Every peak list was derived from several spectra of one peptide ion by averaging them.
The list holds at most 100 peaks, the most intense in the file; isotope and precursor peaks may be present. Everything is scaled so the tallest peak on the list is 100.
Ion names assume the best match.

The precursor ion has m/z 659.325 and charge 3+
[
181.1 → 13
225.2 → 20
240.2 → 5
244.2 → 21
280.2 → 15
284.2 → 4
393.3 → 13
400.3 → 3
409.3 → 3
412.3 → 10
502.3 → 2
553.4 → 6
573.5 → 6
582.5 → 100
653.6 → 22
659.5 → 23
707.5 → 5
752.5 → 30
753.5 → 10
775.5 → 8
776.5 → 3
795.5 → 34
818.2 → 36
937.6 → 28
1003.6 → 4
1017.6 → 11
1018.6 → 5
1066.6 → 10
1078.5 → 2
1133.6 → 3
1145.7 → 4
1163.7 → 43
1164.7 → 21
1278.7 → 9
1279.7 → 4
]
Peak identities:
* 582.5 = y10²⁺
* 1163.7 = y10
* 818.2 = y14²⁺
* 795.5 = b7-H2O
* 752.5 = y6
* 937.6 = y8
* 653.6 = precursor-H2O³⁺
* 1164.7 = y10+i
* 225.2 = b2-H2O
* 753.5 = y6+i
* 1066.6 = y9
* 1278.7 = y11
* 553.4 = b5-NH3
* 573.5 = y10-H2O²⁺
* 1279.7 = y11+i
* 1145.7 = y10-H2O
* 1078.5 = b10-H2O
Likeliest peptide: QNVIDQDPEGKYEALEK
Chance of being right: 0.90
Modified residues: none | Calculated mass: 1974.9535 Da | Residues whose order the peaks leave open: Q1-V3, I4-Q6, G10-K11, Y12-K17

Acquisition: In terms of species, the sample is from Zea mays. Fragmentation = HCD. Low-resolution MS/MS; allow 0.5 m/z on fragment masses.